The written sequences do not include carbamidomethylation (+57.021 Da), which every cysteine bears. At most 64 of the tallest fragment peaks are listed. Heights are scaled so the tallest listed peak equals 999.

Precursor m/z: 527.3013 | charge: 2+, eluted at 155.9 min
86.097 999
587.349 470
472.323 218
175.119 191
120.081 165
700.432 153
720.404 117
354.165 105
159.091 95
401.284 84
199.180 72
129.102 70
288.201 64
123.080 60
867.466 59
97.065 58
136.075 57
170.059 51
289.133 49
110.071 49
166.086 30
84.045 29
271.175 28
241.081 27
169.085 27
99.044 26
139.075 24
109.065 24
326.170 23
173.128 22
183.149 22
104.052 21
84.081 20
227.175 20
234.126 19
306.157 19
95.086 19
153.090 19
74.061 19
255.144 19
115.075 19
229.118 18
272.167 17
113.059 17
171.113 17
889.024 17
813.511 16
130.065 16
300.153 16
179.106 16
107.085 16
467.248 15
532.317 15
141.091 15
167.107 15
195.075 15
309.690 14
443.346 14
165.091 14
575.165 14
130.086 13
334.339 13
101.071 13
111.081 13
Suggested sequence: [Gln->pyro-Glu]-QELLDALIR
ID confidence: confident
Formula: C47H80N12O15
Monoisotopic mass: 1052.5866 Da
Precursor mass error: +1.4 ppm
Share of listed intensity explained: 64%
Taxon: Mus musculus
Neutral mass: 1052.588 Da
Interpreted peaks: 84.045: a1, 86.097: Imm-L/I, 101.071: Imm-Q, 175.119: y1, 199.180: internal LL-28, 227.175: internal LL, 229.118: internal LD, 241.081: b2, 271.175: y2-17, 288.201: y2, 300.153: internal LDA, 326.170: a3, 354.165: b3, 401.284: y3, 467.248: b4, 472.323: y4, 587.349: y5, 700.432: y6, 813.511: y7

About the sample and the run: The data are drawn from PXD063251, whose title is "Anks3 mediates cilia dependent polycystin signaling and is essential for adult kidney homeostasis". The sample derives from Mus musculus. Conditions of this sample: strain: Pkd1 flox/flox; Pax8rtTA; TetOCre; material: primary kidney cell culture; extract: anti-Anks3 immunoprecipitate, 75 kDa gel band. Enzyme used for proteolysis: trypsin. Note that the instrument was Q Exactive Plus.